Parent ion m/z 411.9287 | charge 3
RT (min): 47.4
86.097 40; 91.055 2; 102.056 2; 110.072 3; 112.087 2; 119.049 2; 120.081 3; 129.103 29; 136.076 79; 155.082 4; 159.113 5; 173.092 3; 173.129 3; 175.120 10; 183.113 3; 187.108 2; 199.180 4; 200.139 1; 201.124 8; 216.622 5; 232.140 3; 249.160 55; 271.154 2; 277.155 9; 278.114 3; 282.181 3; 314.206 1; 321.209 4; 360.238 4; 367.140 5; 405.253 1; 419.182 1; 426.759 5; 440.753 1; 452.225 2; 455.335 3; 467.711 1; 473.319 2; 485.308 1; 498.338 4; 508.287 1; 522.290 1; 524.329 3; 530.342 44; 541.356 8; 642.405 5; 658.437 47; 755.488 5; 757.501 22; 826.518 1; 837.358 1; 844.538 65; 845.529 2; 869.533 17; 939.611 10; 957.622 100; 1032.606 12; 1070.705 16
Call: YIISVKGIKGR 99%
Chemical formula: C57H100N16O14; Calculated mass: 1232.7605 Da; Error: +3.1 ppm; Intensity explained: 78%; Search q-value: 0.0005; Species: Homo sapiens; Order not shown by the fragments: none
Fragment annotation:
86.097 40 "immonium L/I"; 91.055 2 "?"; 102.056 2 "?"; 110.072 3 "?"; 112.087 2 "immonium R-NH3"; 119.049 2 "?"; 120.081 3 "?"; 129.103 29 "?"; 136.076 79 "immonium Y"; 155.082 4 "?"; 159.113 5 "int(SV-CO)"; 173.092 3 "?"; 173.129 3 "int(IS-CO)"; 175.120 10 "y1"; 183.113 3 "int(IS-H2O)"; 187.108 2 "int(SV)"; 199.180 4 "?"; 200.139 1 "?"; 201.124 8 "int(IS)"; 216.622 5 "?"; 232.140 3 "y2"; 249.160 55 "a2"; 271.154 2 "?"; 277.155 9 "b2"; 278.114 3 "?"; 282.181 3 "?"; 314.206 1 "int(IIS)"; 321.209 4 "y6-NH3^2"; 360.238 4 "y3"; 367.140 5 "?"; 405.253 1 "?"; 419.182 1 "?"; 426.759 5 "?"; 440.753 1 "?"; 452.225 2 "?"; 455.335 3 "?"; 467.711 1 "?"; 473.319 2 "y4"; 485.308 1 "?"; 498.338 4 "?"; 508.287 1 "?"; 522.290 1 "?"; 524.329 3 "?"; 530.342 44 "y5"; 541.356 8 "?"; 642.405 5 "?"; 658.437 47 "y6"; 755.488 5 "?"; 757.501 22 "y7"; 826.518 1 "?"; 837.358 1 "?"; 844.538 65 "y8"; 845.529 2 "?"; 869.533 17 "?"; 939.611 10 "y9-H2O"; 957.622 100 "y9"; 1032.606 12 "?"; 1070.705 16 "y10"

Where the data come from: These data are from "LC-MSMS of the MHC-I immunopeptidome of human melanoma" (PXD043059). The biological source of the sample is Homo sapiens. Sample details: extract: MHC class I immunoprecipitated peptides. Take into account that no protease digestion was applied to these peptides. The instrument in this experiment was orbitrap.